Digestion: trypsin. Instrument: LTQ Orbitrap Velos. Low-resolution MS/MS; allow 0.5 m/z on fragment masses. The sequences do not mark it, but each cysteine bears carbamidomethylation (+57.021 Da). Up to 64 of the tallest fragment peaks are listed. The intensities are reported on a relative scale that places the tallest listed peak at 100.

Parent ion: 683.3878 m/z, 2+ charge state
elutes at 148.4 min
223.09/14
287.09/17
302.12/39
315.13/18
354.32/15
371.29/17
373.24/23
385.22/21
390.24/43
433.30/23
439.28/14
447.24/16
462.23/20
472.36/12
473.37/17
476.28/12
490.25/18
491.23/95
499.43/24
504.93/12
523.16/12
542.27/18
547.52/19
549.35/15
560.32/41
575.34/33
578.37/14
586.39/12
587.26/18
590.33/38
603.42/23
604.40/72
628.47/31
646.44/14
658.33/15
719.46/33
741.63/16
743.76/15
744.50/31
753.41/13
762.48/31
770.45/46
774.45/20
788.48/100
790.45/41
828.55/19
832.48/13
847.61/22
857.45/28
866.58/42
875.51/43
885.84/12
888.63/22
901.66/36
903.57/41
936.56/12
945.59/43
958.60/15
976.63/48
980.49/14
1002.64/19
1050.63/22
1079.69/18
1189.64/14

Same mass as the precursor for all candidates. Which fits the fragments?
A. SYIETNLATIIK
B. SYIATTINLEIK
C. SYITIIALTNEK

Answer: C
Matched b and y ion counts: 3 for A, 1 for B and 10 for C.

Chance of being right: 99%
Peak annotations:
390.24 y(3)
491.23 y(4)
604.40 y(5)
788.48 y(7)
901.66 y(8)
1002.64 y(9)
578.37 b(5)
762.48 b(7)
875.51 b(8)
976.63 b(9)
373.24 y(3)-NH3
586.39 y(5)-H2O
658.33 y(6)-NH3
447.24 b(4)-H2O
560.32 b(5)-H2O
744.50 b(7)-H2O
958.60 b(9)-H2O
223.09 a(2)
847.61 a(8)